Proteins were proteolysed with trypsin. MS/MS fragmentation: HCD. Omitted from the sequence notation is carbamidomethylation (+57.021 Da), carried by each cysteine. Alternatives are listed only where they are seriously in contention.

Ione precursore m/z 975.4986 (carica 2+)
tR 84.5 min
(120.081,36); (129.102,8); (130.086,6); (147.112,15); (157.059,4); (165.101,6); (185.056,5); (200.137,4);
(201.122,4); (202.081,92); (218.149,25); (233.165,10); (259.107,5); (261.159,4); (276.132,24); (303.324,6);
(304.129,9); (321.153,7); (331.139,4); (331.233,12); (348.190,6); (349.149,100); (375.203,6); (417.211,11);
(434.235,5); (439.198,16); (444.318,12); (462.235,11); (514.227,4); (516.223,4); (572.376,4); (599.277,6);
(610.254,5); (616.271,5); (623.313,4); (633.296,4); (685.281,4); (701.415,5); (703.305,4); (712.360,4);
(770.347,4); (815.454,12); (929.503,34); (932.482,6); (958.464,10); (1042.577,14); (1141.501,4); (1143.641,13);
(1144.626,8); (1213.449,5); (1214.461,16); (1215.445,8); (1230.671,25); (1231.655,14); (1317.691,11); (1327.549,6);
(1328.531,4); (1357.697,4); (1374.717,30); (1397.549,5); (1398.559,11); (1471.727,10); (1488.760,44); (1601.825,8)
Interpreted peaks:
ion	m/z
y1 +K	147.11
y2 +A	218.15
y3 +I	331.23
y4 +L	444.32
y5 +Q	572.38
y6 +E	701.42
y7 +N	815.45
y8 +N	929.50
y9 +I	1042.58
y10 +T	1143.64
y11 +S	1230.67
y12 +S	1317.69
y13 +G	1374.72
y14 +N	1488.76
y15 +I	1601.83
b2 +SN	202.08
b3 +F	349.15
b4 +I	462.24
b6 +NG	633.30
y1-H2O	129.10
y1-NH3	130.09
y2-H2O	200.14
y2-NH3	201.12
y13-NH3	1357.70
y14-NH3	1471.73
b2-NH3	185.06
b3-H2O	331.14
b6-NH3	616.27
b7-NH3	703.31
a3	321.15
a4	434.24
int FI-CO	233.17
int FI	261.16
int NFI	375.20
imm F	120.08
Putative peptide: SNFINGSSTINNEQLIAK 0.99
Modified residues: none; Chemical formula: C83H136N24O30; Mass error: -1.4 ppm; Bond coverage: 16 of 17; Observed mass: 1948.983 Da